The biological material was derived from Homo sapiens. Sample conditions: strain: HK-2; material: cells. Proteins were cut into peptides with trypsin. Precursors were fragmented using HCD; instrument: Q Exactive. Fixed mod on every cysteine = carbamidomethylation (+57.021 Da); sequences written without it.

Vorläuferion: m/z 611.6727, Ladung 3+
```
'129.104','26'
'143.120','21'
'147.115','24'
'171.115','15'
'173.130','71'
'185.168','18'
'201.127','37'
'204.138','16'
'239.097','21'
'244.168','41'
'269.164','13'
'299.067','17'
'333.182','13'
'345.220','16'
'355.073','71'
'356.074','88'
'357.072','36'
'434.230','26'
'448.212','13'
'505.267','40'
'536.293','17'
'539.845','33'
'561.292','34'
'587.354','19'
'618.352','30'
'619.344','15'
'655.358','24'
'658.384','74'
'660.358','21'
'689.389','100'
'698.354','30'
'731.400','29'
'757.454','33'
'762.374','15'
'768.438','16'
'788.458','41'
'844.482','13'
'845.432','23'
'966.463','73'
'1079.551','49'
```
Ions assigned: [(147.115, "y1 +K"), (333.182, "y3 +GE"), (434.230, "y4 +T"), (505.267, "y5 +A"), (618.352, "y6 +L"), (689.389, "y7 +A"), (788.458, "y8 +V"), (201.127, "b2 +TV"), (129.104, "y1-H2O"), (173.130, "a2"), (698.354, "PK(carb)TVDN internal")]
Proposed sequence: TVPK(carb)TVDNFVALATGEK - 90%
Theoretical neutral mass: 1831.9680 Da
Mass error: +15.4 ppm
Share of listed intensity explained: 33%
Bonds covered: 8 of 16
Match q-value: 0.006
Protein match: Peptidyl-prolyl cis-trans isomerase B (PPIB, P23284)
Location: 68-84
Organism: Homo sapiens
Neutral mass: 1831.996 Da
Residues the ladder does not order: T1-V2, P3-F9, G15-E16